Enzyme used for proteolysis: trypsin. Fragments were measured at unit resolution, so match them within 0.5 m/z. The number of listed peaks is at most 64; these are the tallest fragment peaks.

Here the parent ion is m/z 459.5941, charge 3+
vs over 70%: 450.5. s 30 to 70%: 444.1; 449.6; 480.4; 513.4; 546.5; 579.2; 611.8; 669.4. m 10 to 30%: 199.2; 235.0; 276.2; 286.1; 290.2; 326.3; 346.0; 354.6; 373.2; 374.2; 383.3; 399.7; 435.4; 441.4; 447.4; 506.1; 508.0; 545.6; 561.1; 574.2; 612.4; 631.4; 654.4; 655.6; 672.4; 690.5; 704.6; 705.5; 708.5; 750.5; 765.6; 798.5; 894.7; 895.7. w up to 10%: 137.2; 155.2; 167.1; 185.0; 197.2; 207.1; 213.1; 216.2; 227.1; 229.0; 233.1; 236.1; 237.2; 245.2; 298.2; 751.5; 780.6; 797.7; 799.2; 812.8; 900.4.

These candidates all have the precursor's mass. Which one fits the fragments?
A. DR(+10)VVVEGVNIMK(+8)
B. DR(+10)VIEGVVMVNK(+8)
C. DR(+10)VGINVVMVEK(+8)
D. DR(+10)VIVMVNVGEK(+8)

Option A, DR(+10)VVVEGVNIMK(+8).

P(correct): 99%
Explained peaks: 137.2 y1-H2O, 155.2 y1, 290.2 b5++, 346.0 b6-H2O++, 383.3 b7++, 399.7 y7++, 449.6 y8++, 480.4 b4, 513.4 y4, 546.5 b10++, 611.8 b11++, 612.4 y5, 631.4 y11++, 669.4 y6, 690.5 b6-H2O, 708.5 b6, 765.6 b7, 798.5 y7